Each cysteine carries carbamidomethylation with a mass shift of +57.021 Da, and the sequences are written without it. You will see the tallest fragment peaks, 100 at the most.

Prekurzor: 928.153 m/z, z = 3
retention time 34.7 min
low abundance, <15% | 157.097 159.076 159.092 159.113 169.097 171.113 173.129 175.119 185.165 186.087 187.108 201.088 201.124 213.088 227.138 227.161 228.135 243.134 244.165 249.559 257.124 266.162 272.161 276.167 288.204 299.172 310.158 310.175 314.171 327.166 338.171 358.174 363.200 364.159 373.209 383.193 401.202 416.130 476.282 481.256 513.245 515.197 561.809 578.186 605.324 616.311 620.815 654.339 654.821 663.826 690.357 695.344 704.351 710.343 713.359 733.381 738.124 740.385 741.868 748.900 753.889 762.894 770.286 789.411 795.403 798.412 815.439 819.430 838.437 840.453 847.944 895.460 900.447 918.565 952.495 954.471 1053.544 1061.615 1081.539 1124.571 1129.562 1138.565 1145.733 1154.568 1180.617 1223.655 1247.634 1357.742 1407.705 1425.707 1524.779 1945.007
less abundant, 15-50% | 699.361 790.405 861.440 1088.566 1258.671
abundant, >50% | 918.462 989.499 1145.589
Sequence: SALEATHKGWGTSVVIGVAGAGQEISTR
Chance of being right: 0.99
Also possible: n/a
Modified residues: none
Calculated mass: 2781.4410 Da
Intensity explained: 78%
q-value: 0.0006
Protein match: Alcohol dehydrogenase class-3 (Fdh, P46415)
Species: Drosophila melanogaster
Interpreted peaks: 157.097 (int(GV)), 159.076 (b2), 159.092 (imm(W)), 159.113 (int(SV-CO)), 169.097 (int(SV-H2O)), 171.113 (int(IG)), 173.129 (int(IS-CO)), 175.119 (y1), 186.087 (int(GQ)), 187.108 (int(SV)), 201.088 (int(EA)), 201.124 (int(IS)), 228.135 (int(GVA)), 243.134 (int(LE)), 244.165 (a3), 257.124 (int(AGQ)), 266.162 (int(HK)), 272.161 (b3), 276.167 (y2), 299.172 (int(VAGA)), 314.171 (int(ALE)), 363.200 (y3), 373.209 (a4), 383.193 (b4-H2O), 401.202 (b4), 476.282 (y4), 605.324 (y5), 654.821 (b13-H2O^2), 663.826 (b13^2), 704.351 (b14-H2O^2), 710.343 (b7), 713.359 (b14^2), 733.381 (y6), 753.889 (b15-H2O^2), 762.894 (b15^2), 790.405 (y7), 819.430 (b16^2), 838.437 (b8), 847.944 (b17^2), 861.440 (y8), 895.460 (b9), 900.447 (y9-H2O), 918.462 (y9), 952.495 (b20-H2O^2), 989.499 (y10), 1053.544 (a10), 1081.539 (b10), 1088.566 (y11), 1138.565 (b11), 1145.589 (y12), 1247.634 (y25-NH3^2), 1258.671 (y13), 1357.742 (y14), 1407.705 (b14-H2O), 1425.707 (b14), 1524.779 (b15), 1945.007 (y20)

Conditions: Organism(s): Drosophila melanogaster. Ovaries lysed in SDS, acetone precipitated, urea denatured, reduced, alkylated, trypsin digested; biotinylated peptides enriched on streptavidin beads and eluted with acetonitrile/TFA; label-free LC-MS/MS on Orbitrap Eclipse. Recorded for this sample: material: ovary; genotype: transgenic Zucchini-TurboID; treatment: bait: Zucchini-TurboID; extract: streptavidin-enriched biotinylated peptides. Proteolytic enzyme: trypsin. Run on Orbitrap Eclipse, fragmented with HCD.